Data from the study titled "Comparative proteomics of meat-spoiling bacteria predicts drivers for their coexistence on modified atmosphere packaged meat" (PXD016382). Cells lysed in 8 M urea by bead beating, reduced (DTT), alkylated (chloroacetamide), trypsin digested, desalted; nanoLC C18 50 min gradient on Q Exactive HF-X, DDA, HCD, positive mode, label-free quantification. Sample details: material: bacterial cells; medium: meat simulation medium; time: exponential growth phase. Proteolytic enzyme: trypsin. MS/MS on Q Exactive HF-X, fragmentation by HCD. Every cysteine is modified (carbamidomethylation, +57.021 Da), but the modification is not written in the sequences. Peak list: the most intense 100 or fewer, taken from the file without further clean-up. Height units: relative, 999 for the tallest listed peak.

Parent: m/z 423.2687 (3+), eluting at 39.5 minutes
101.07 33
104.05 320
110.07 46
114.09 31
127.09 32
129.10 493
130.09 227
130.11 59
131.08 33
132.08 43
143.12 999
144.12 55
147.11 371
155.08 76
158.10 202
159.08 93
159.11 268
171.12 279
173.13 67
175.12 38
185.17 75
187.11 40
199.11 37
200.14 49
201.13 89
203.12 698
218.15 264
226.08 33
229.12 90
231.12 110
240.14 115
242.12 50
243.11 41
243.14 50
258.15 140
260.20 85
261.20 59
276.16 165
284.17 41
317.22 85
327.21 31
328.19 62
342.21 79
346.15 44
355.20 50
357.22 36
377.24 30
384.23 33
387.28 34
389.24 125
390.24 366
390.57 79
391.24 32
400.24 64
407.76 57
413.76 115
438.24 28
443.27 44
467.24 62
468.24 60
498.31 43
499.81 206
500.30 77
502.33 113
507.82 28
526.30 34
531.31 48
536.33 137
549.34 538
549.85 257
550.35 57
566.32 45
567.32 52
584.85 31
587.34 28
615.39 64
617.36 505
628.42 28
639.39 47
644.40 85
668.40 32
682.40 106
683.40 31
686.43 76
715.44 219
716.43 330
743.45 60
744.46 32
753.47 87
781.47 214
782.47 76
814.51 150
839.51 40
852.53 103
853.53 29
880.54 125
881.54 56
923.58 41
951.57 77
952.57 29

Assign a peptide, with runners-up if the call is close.
GIVLREPSVVAK (confidence 99%)

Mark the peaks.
[(129.10, "y1-H2O"), (130.09, "y1-NH3"), (130.11, "y1-H2O+i"), (143.12, "a2"), (144.12, "a2+i"), (147.11, "y1"), (159.11, "y3(2+)"), (171.12, "b2"), (200.14, "y2-H2O"), (201.13, "y2-NH3"), (218.15, "y2"), (317.22, "y3"), (443.27, "y8(2+)"), (498.31, "int VLRE"), (499.81, "y9(2+)"), (549.34, "y10(2+)"), (549.85, "y10(2+)+i"), (550.35, "y10(2+)+2i"), (923.58, "a9"), (951.57, "b9"), (952.57, "b9+i")]
Looks chimeric with: MVDIIEK/2 at m/z 424.24, with b2 231.12, y2 276.16, b3 346.15, y3 389.24, y4 502.33, y5 617.36, y6 716.43